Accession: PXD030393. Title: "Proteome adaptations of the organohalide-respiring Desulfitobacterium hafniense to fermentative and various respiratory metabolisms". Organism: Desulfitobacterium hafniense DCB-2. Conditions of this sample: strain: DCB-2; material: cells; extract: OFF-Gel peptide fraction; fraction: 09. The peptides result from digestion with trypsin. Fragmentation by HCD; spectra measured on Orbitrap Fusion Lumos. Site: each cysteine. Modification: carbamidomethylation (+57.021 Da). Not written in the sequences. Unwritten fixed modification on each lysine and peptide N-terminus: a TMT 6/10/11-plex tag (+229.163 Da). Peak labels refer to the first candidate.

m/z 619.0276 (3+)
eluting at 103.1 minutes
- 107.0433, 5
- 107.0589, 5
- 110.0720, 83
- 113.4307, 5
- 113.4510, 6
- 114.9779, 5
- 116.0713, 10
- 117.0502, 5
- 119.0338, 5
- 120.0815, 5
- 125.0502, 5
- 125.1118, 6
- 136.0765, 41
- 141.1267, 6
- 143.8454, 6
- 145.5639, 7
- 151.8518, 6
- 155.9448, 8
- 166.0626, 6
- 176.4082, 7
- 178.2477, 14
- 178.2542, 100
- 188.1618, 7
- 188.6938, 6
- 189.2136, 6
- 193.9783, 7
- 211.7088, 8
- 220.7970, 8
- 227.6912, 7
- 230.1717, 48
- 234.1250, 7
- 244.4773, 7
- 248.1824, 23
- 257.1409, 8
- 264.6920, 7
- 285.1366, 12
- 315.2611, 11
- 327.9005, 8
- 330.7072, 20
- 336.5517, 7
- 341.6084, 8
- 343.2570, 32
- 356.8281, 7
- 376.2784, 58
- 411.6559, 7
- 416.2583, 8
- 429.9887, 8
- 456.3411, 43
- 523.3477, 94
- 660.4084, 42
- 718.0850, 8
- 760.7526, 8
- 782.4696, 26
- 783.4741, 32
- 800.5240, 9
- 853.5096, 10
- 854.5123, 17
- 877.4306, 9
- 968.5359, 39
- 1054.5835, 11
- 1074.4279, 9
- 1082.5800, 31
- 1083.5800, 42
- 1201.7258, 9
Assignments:
ion	m/z
y1	376.2784
y2	523.3477
y3	660.4084
y3++	330.7072
b1	343.2570
b2	456.3411
b4	782.4696
b5	853.5096
b6	968.5359
b7	1082.5800
a1	315.2611
a7	1054.5835
HF-CO internal	257.1409
HF internal	285.1366
imm H	110.0720
imm F	120.0815
imm Y	136.0765
intact tag	230.1717
Rank 1: LLYYADNLHFK (confident, 99%)
PTMs: only the fixed ones | Theoretical neutral mass: 1854.0446 Da | Error: +8.8 ppm | Cleavages seen: 9 of 10 | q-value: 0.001 | Protein's organism: Desulfitobacterium hafniense | Neutral mass: 1854.061 Da | Order not fixed by the main ion series: none